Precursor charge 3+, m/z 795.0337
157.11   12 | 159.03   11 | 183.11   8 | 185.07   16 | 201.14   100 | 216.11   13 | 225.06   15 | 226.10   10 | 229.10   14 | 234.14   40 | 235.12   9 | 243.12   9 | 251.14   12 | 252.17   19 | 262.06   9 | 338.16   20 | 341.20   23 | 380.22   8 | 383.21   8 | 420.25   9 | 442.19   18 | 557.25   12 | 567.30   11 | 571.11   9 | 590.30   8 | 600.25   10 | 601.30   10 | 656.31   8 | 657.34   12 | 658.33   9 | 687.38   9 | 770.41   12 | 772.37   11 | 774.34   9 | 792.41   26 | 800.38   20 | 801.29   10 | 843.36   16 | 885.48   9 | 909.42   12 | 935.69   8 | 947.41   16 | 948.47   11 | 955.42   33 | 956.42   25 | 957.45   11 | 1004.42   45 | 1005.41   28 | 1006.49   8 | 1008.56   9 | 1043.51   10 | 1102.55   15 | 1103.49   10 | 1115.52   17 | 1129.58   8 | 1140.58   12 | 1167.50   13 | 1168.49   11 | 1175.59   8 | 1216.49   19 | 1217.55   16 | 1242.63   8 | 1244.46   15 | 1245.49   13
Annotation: 159.03 is Imm-W, 216.11 is b2-H2O, 234.14 is b2, 341.20 is y2, 442.19 is y3, 557.25 is y4, 590.30 is b6, 774.34 is b8-H2O, 792.41 is b8, 800.38 is y6, 801.29 is y6 M+1, 947.41 is y7, 948.47 is y7 M+1, 955.42 is b9, 956.42 is b9 M+1, 1004.42 is y8, 1005.41 is y8 M+1, 1102.55 is b10, 1103.49 is b10 M+1, 1167.50 is y9, 1168.49 is y9 M+1, 1216.49 is b11, 1217.55 is b11 M+1
Interpretation: K(+8.01)PGADLSDYFNYGFNEDTWK(+8.01)
Confidence: secure
Theoretical neutral mass: 2382.0775 Da; Share of listed intensity explained: 44%; Species: Homo sapiens; Residues whose order the peaks leave open: K1-P2, G3-L6, S7-D8, N15-E16, W19-K20

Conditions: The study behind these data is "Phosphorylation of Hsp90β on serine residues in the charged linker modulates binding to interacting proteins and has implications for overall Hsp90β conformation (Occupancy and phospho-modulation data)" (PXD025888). Origin (species): Homo sapiens. The data come from Orbitrap Fusion. MS2 resolution: low (0.5 m/z tolerance).